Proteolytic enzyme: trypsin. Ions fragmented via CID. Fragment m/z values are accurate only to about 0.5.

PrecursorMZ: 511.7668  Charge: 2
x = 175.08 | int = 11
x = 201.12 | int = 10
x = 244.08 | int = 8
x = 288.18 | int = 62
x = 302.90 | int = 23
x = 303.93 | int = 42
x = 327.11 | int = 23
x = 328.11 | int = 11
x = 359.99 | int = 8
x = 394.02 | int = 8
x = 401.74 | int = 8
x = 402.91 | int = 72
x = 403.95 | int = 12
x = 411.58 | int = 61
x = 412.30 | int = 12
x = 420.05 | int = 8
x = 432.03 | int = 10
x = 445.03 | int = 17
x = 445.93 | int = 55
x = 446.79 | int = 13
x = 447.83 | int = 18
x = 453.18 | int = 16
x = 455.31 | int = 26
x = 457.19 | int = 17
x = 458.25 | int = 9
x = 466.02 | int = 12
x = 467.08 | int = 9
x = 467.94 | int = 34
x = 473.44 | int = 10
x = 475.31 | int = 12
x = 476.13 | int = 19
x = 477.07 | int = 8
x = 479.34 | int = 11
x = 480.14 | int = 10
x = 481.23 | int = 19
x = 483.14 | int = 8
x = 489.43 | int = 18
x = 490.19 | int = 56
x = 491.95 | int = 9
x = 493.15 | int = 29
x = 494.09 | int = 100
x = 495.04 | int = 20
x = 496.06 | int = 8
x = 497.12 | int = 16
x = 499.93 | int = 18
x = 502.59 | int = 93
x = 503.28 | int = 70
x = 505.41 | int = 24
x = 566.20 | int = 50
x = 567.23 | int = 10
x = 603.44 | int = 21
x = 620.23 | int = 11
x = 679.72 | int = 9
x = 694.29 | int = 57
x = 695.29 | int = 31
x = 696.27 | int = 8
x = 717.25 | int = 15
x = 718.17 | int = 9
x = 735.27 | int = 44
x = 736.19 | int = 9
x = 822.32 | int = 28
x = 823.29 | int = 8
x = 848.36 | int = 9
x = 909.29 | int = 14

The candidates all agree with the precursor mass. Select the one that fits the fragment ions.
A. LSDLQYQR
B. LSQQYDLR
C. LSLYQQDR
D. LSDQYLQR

Which one? B, LSQQYDLR. Match counts for b and y ions: 9 for A, 14 for B, 8 for C and 8 for D.

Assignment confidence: 0.99
Fragment assignments:
502.59 → precursor-H2O^2
288.18 → y2
411.58 → y6^2
694.29 → y5
566.20 → y4
735.27 → b6
695.29 → y5 M+1
822.32 → y6
455.31 → y7^2
457.19 → b4
717.25 → b6-H2O
909.29 → y7
620.23 → b5
175.08 → y1
201.12 → b2
567.23 → y4 M+1
736.19 → b6 M+1
848.36 → b7
823.29 → y6 M+1